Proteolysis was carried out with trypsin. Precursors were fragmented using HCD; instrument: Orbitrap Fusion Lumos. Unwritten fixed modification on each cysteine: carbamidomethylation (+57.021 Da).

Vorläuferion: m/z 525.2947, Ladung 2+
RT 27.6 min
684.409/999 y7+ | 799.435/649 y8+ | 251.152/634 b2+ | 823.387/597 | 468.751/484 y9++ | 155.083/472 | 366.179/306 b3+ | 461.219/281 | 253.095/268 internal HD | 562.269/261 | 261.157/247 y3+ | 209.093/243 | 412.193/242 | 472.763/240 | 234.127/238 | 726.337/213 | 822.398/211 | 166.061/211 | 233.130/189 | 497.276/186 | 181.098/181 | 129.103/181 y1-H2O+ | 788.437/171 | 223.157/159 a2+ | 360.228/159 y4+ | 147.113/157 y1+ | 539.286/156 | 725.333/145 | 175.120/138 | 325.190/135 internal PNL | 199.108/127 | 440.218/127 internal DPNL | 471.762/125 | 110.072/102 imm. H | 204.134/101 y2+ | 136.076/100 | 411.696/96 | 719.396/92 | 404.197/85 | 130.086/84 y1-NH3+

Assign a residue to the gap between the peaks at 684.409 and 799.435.
Taking the difference yields 115.026, in agreement with aspartate (D), residue mass 115.027.

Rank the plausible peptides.
LHDPNLVGGK (0.99)